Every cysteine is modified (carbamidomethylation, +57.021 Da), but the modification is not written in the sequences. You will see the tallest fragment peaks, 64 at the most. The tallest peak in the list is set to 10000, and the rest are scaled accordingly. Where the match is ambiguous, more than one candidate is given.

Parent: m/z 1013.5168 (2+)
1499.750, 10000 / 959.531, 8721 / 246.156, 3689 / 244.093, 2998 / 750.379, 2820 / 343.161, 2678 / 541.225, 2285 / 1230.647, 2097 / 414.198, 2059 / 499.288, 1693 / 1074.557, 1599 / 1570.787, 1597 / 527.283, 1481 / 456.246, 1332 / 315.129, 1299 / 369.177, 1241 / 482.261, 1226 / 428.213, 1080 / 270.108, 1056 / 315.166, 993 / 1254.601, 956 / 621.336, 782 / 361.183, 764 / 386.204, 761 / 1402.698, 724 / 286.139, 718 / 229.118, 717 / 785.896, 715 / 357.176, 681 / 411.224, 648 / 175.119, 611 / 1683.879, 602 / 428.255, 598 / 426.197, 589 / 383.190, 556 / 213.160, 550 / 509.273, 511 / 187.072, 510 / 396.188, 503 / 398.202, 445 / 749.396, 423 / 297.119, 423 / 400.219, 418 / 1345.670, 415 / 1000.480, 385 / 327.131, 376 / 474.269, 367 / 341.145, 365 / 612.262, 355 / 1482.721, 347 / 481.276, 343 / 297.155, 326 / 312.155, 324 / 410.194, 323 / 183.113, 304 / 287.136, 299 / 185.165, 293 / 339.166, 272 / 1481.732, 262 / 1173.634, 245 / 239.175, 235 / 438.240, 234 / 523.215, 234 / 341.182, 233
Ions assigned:
175.119: y(1)
246.156: y(2)
361.183: y(3)
474.269: y(4)
621.336: y(5)
749.396: y(6)
959.531: y(8)
1074.557: y(9)
1173.634: y(10)
1230.647: y(11)
1345.670: y(12)
1402.698: y(13)
1499.750: y(14)
750.379: y(14)^2
1570.787: y(15)
785.896: y(15)^2
1683.879: y(16)
244.093: b(3)
343.161: b(4)
456.246: b(5)
527.283: b(6)
1481.732: y(14)-H2O
1482.721: y(14)-NH3
438.240: b(5)-H2O
509.273: b(6)-H2O
315.166: a(4)
499.288: a(6)
185.165: internal VL-CO
187.072: internal GE
213.160: internal VL
229.118: internal EV
270.108: internal PGD
286.139: internal GEV
312.155: internal VDP
327.131: internal PGDG
341.145: internal APGD
369.177: internal GVDP
426.197: internal PGDGV
541.225: internal PGDGVD
First choice: GGEVLAPGDGVDPLQFIDAR
Probability: 99%
Not ruled out: none found
Formula: C89H140N24O30 | Monoisotopic mass: 2025.0167 Da | Precursor mass error: +1.1 ppm | Matched intensity: 79% | Cleavages seen: 16 of 19 | Observed mass: 2025.019 Da | Order not shown by the fragments: G1-E3, P13-L14

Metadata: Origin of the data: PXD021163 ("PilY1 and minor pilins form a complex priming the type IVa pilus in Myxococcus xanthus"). Organism(s): Myxococcus xanthus DK 1622. Experimental condition: strain: DK1622 derivative. Enzyme: trypsin. Analysis was carried out on Q Exactive.